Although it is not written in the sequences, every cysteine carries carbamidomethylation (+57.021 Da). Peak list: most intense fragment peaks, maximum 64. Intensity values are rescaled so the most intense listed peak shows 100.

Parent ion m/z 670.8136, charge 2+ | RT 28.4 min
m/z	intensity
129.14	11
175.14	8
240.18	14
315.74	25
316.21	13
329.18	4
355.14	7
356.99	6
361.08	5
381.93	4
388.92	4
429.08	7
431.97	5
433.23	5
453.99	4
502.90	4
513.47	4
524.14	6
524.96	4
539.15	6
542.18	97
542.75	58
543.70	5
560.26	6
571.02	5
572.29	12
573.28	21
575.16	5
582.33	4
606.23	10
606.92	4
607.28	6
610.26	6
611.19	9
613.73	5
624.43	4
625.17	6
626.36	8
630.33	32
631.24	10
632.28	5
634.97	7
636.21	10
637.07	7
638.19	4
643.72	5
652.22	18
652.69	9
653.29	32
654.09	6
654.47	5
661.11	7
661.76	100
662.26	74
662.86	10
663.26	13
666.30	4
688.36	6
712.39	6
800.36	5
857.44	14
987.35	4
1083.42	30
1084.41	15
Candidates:
#1 EKPEGHGQSSER [very strong, 99%]
Precursor error: +0.7 ppm
Cleavages seen: 7 of 11
Source protein: Nuclear speckle splicing regulatory protein 1 (Nsrp1, Q5NCR9)
Observed mass: 1339.613 Da
Peak annotations: y1 at 175.14 | y5 at 606.23 | y6 at 663.26 | y7 at 800.36 | y8 at 857.44 | y10 at 1083.42 | y10++ at 542.18 | b3 at 355.14 | b2-H2O at 240.18 | b5-NH3 at 524.14 | precursor-H2O++ at 661.76 | y10 isotope at 1084.41

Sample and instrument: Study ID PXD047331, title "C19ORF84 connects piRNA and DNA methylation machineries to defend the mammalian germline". The analysed material came from Mus musculus. Protease for the digest: trypsin. Which instrument and fragmentation? Orbitrap Fusion Lumos and HCD. Fragment masses are of low resolution, good to about 0.5 m/z.